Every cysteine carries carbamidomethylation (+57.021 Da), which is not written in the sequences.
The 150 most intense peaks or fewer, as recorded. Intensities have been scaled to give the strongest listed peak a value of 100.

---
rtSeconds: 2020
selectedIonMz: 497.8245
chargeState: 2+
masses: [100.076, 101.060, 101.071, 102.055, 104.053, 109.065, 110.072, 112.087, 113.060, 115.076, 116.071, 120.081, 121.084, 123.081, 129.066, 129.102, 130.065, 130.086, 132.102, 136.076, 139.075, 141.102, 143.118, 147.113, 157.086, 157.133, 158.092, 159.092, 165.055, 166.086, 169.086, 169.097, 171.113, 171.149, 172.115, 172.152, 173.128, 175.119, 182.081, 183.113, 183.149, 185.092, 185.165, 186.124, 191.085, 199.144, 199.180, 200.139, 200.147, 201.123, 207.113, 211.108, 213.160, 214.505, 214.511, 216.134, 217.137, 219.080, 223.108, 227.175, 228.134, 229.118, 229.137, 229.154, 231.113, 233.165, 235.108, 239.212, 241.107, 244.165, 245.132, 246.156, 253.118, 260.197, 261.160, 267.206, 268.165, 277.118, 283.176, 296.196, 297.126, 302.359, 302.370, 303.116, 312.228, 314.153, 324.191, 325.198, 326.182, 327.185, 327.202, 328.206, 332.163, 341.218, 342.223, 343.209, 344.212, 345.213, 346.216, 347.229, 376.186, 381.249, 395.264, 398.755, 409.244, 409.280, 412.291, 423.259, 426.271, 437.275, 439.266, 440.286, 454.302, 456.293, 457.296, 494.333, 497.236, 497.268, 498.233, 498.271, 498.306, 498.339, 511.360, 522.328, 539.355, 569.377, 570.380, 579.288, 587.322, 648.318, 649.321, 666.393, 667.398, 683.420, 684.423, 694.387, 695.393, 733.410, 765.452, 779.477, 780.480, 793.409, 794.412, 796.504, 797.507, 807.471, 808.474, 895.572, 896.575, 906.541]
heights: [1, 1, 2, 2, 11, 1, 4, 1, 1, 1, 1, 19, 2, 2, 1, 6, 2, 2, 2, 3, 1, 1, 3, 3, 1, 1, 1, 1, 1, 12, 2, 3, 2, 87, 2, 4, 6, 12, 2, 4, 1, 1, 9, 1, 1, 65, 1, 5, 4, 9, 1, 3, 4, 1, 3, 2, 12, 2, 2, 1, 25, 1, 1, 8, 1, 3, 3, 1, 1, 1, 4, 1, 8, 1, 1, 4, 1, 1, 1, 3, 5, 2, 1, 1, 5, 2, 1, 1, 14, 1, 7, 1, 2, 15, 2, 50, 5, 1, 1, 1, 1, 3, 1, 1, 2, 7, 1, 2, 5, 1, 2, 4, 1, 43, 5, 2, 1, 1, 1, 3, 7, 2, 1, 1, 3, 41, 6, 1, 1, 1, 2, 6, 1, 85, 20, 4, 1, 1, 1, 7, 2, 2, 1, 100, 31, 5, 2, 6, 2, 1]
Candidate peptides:
#1 VVINLLPAR, probability 99%
Formula: C46H83N13O11
Monoisotopic mass: 993.6335 Da
Precursor mass error: +1.0 ppm
Intensity explained: 73%
Measured neutral mass: 993.634 Da
Residues the ladder does not order: none
Ions assigned: 112.09 = immonium R-NH3, 141.10 = int(PA-CO), 158.09 = y1-NH3, 169.10 = int(PA), 171.15 = a2, 172.15 = a2+i, 175.12 = y1, 185.17 = int(VI-CO), 199.14 = b2, 199.18 = int(LL-CO), 200.14 = int(IN-CO), 200.15 = b2+i, 213.16 = int(VI), 227.18 = int(LL), 228.13 = int(IN), 229.14 = int(IN)+i, 246.16 = y2, 312.23 = b3, 325.20 = y3-H2O, 326.18 = y3-NH3, 327.19 = y3-NH3+i, 327.20 = int(VIN), 328.21 = int(VIN)+i, 341.22 = int(INL), 342.22 = int(INL)+i, 343.21 = y3, 344.21 = y3+i, 345.21 = y3+2i, 395.26 = int(LLPA), 398.76 = y7²⁺, 409.24 = b4-NH3, 426.27 = b4, 439.27 = y4-NH3, 440.29 = int(VINL), 454.30 = int(INLL), 456.29 = y4, 457.30 = y4+i, 511.36 = a5, 522.33 = b5-NH3, 539.36 = b5, 569.38 = y5, 570.38 = y5+i, 666.39 = y6-NH3, 667.40 = y6-NH3+i, 683.42 = y6, 684.42 = y6+i, 779.48 = y7-NH3, 780.48 = y7-NH3+i, 796.50 = y7, 797.51 = y7+i, 895.57 = y8, 896.58 = y8+i

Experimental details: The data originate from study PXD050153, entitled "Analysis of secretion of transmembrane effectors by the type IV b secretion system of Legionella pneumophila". The sample comes from Legionella pneumophila. Digestion was done with trypsin. Instrument: Q Exactive (fragmentation by HCD).